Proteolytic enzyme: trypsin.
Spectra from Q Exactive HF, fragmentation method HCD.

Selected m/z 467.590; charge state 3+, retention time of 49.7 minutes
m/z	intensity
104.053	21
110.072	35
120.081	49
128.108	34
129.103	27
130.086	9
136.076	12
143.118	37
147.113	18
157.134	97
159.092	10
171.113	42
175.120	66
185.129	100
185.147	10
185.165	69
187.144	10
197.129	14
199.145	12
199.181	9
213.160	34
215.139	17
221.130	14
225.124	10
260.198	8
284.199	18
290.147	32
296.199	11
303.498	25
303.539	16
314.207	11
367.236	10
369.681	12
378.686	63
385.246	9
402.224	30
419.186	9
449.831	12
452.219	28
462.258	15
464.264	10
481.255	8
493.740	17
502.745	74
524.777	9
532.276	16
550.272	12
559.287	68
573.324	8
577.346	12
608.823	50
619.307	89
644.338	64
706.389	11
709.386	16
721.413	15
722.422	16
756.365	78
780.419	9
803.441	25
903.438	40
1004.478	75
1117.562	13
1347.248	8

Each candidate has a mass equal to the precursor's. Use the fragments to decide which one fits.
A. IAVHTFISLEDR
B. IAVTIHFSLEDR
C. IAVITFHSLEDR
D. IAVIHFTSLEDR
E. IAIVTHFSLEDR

Option C. The counts of b and y ions that match are 11 for A, 14 for B, 17 for C, 13 for D and 12 for E.

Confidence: almost certain, 99%
Interpreted peaks: 110.072 -> immonium H | 120.081 -> immonium F | 143.118 -> internal AV-CO | 157.134 -> a2+ | 171.113 -> internal AV | 175.120 -> y1+ | 185.129 -> b2+ | 185.165 -> internal VI-CO | 187.144 -> internal IT-CO | 197.129 -> internal IT-H2O | 213.160 -> internal VI | 215.139 -> internal IT | 284.199 -> b3+ | 290.147 -> y2+ | 296.199 -> internal VIT-H2O | 314.207 -> internal VIT | 369.681 -> y6-H2O++ | 378.686 -> y6++ | 385.246 -> internal AVIT | 419.186 -> y3+ | 452.219 -> y7++ | 493.740 -> y8-H2O++ | 502.745 -> y8++ | 532.276 -> y4+ | 559.287 -> y9++ | 608.823 -> y10++ | 619.307 -> y5+ | 644.338 -> y11++ | 756.365 -> y6+ | 903.438 -> y7+ | 1004.478 -> y8+ | 1117.562 -> y9+